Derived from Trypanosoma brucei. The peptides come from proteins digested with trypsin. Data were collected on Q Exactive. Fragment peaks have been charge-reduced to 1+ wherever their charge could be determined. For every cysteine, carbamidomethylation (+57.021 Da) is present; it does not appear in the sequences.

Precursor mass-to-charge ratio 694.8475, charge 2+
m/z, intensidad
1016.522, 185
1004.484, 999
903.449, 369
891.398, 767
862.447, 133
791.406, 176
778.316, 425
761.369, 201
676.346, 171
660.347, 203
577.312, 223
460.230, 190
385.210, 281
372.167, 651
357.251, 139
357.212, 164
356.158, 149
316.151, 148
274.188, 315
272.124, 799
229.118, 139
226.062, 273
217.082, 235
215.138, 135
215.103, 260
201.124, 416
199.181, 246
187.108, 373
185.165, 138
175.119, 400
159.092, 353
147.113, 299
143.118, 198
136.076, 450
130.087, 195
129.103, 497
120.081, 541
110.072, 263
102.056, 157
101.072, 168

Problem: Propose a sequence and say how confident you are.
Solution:
1) DVGIIINCDDVR 99%

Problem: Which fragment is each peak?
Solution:
- y1+, 175.119
- y2+, 274.188
- y6+, 778.316
- y7+, 891.398
- y8+, 1004.484
- b2+, 215.103
- b3+, 272.124
- b4+, 385.210
- a2+, 187.108
- a4+, 357.212

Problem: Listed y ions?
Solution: y1, y2, y6, y7 and y8.

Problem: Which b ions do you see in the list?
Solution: b2, b3 and b4.

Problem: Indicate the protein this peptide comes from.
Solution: Retrotransposon hot spot (RHS) protein, putative (3B10.235, Q584M5), residues 446 to 457 (not unique: other genes encoding it, 1).

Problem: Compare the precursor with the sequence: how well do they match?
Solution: The theoretical m/z is 694.8456, which gives an error of +2.8 ppm.